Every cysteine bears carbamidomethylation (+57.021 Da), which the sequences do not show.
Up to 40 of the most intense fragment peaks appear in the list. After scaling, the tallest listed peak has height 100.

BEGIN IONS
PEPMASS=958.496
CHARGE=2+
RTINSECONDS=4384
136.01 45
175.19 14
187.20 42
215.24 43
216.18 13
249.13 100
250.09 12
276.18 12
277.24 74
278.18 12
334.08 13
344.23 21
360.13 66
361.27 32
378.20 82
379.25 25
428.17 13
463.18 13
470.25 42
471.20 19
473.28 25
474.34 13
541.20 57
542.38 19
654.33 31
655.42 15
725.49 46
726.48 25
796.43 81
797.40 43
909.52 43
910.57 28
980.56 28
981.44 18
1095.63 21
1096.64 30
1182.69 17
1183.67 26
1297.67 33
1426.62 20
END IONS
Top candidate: YITIENSDALAALAGHTR (near certain, 99%)
Modifications: none
Elemental formula: C83H134N24O28
Observed mass: 1914.977 Da
Order taken from the database: Y1-I2, I4-N6, G15-H16
Ion assignments:
mz,ion
175.19,y1
249.13,a2
276.18,y2
277.24,b2
360.13,b3-H2O
378.20,b3
379.25,b3 isotope
463.18,a4
470.25,y4
473.28,b4-H2O
541.20,y5
542.38,y5 isotope
654.33,y6
655.42,y6 isotope
725.49,y7
726.48,y7 isotope
796.43,y8
797.40,y8 isotope
909.52,y9
910.57,y9 isotope
980.56,y10
981.44,y10 isotope
1095.63,y11
1182.69,y12

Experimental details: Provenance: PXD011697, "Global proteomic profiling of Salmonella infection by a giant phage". Experimental condition: organism: Salmonella enterica serovar Typhimurium; material: cells; medium: M9CA medium with glucose. Proteins were cut into peptides with trypsin. Tandem mass spectra were obtained on Orbitrap Fusion Lumos. Fragments were measured at unit resolution, so match them within 0.5 m/z.